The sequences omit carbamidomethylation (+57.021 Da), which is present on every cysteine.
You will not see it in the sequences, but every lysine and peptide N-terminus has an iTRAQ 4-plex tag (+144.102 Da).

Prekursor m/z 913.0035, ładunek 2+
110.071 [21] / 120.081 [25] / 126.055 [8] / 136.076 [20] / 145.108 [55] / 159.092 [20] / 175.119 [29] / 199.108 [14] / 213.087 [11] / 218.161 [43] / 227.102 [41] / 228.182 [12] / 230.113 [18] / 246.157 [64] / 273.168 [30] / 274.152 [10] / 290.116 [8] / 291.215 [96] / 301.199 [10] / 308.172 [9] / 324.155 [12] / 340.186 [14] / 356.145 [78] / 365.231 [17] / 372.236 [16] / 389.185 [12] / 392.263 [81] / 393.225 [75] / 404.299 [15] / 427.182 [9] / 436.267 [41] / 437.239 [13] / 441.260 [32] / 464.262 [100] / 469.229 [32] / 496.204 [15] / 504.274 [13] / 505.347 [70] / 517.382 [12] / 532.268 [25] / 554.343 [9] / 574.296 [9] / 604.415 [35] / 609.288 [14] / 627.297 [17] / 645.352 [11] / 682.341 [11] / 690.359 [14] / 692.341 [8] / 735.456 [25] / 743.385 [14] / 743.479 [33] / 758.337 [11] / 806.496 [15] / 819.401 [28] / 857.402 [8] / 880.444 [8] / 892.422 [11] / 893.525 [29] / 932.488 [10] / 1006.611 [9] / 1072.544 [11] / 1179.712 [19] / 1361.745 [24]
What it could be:
1. TFAPEEISAMVLTK (0.99)
Modified residues: only the fixed ones | Calculated monoisotopic mass: 1823.9947 Da | Explained intensity: 67% | Source protein: Endoplasmic reticulum chaperone BiP (Hspa5, P20029) | Neutral mass: 1823.992 Da
Fragment annotation:
m/z 120.081: F immonium
m/z 145.108: tag ion
m/z 199.108: int. PE-28
m/z 218.161: a1
m/z 227.102: int. PE
m/z 246.157: b1
m/z 290.116: int. SAM
m/z 291.215: y1
m/z 356.145: int. PEE
m/z 365.231: a2
m/z 389.185: int. SAMV
m/z 392.263: y2
m/z 393.225: b2
m/z 427.182: int. APEE
m/z 436.267: a3
m/z 464.262: b3
m/z 469.229: int. PEEI
m/z 505.347: y3
m/z 604.415: y4
m/z 627.297: int. PEEISA
m/z 690.359: b5
m/z 735.456: y5
m/z 806.496: y6
m/z 819.401: b6
m/z 893.525: y7
m/z 932.488: b7
m/z 1006.611: y8
m/z 1072.544: b9-18
m/z 1361.745: y11

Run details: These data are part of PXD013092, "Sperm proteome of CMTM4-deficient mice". Species: Mus musculus. Recorded for this sample: material: sperm; itraq mix: Cmtm4 knockout and wild type. The digest was prepared with trypsin. The measurements were made on Q Exactive.